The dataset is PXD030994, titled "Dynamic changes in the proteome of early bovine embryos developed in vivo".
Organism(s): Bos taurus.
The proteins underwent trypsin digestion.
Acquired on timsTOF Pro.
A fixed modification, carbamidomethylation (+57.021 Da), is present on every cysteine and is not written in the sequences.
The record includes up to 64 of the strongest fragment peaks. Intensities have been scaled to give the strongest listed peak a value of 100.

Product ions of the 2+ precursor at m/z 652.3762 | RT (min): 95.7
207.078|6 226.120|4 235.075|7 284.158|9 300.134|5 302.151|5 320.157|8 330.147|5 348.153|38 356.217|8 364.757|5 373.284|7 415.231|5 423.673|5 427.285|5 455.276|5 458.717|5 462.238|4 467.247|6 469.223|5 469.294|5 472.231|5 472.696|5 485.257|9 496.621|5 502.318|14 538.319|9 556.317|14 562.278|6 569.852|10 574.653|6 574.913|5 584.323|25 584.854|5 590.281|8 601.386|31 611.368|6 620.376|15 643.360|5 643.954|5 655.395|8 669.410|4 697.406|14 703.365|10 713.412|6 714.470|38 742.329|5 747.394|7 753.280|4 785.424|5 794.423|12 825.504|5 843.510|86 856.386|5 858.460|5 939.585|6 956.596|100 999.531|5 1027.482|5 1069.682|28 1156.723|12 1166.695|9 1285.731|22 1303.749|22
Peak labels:
m/z 207.078: a2
m/z 235.075: b2
m/z 284.158: b3-64
m/z 320.157: a3
m/z 330.147: b3-18
m/z 348.153: b3
m/z 356.217: internal-LLE
m/z 373.284: y3
m/z 502.318: y4
m/z 569.852: y10-18(2+)
m/z 590.281: b5
m/z 601.386: y5
m/z 620.376: parent-64(2+)
m/z 643.360: parent-18(2+)
m/z 703.365: b6
m/z 714.470: y6
m/z 825.504: y7-18
m/z 843.510: y7
m/z 939.585: y8-17
m/z 956.596: y8
m/z 1069.682: y9
m/z 1156.723: y10
m/z 1303.749: parent
Proposed peptide: M[Oxidation]SLLELVEILK
Confidence: 0.99
PTMs: oxidation on M1
Theoretical neutral mass: 1302.7469 Da
Mass error: -6.9 ppm
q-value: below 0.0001
Species: Bos taurus
Observed mass: 1302.738 Da
Stretches of unproven order: I9-K11